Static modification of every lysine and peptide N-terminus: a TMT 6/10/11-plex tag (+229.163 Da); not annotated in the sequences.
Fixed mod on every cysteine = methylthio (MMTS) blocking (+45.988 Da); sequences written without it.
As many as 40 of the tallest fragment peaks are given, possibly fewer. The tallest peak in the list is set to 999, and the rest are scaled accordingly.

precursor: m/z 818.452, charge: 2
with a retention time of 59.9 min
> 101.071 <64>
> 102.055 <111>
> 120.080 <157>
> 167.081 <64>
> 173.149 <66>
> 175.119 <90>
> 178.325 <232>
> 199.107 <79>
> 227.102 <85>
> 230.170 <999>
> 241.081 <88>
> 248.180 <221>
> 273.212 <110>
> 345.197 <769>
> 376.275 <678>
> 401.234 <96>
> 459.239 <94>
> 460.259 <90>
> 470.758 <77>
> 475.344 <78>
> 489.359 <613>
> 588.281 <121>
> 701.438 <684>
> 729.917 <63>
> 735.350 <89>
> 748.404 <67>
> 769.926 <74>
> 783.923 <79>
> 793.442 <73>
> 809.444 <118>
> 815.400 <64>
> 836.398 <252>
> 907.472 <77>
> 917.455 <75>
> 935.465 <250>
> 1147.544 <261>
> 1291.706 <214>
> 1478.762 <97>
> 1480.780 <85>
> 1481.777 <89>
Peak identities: imm. E 102.055 | imm. F 120.080 | tag ion 230.170 | b_1 345.197 | y_1 376.275 | b_2 459.239 | y_2 489.359 | b_3 588.281 | y_4 701.438 | b_4 735.350 | precursor-H2O²⁺ 809.444 | b_5 836.398 | a_6 907.472 | b_6-H2O 917.455 | b_6 935.465 | b_8 1147.544 | y_9 1291.706
Candidate sequences: {"N(+0.98)NEFTVPDLK": 0.99}
PTMs: deamidation on N1
Chemical formula: C68[13C]8H120N14[15N]2O23
Monoisotopic mass: 1634.8921 Da
Bonds covered: 8 of 9
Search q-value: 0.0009
From protein: Titin (Ttn, A2ASS6)
Location: 31188-31197
Organism: Mus musculus
Residues the ladder does not order: P7-D8

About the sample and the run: organism=Mus musculus. Experimental condition: strain: C57BL/6J; material: quadriceps muscle; extract: TiO2 phosphopeptide enrichment (acetyl-lysine flow-through); sex: female; mixed groups: young, aged, aged + Corylin, pooled reference. The protein sample was treated with trypsin for digestion. The mass spectrometer used for acquisition was Orbitrap Fusion Lumos.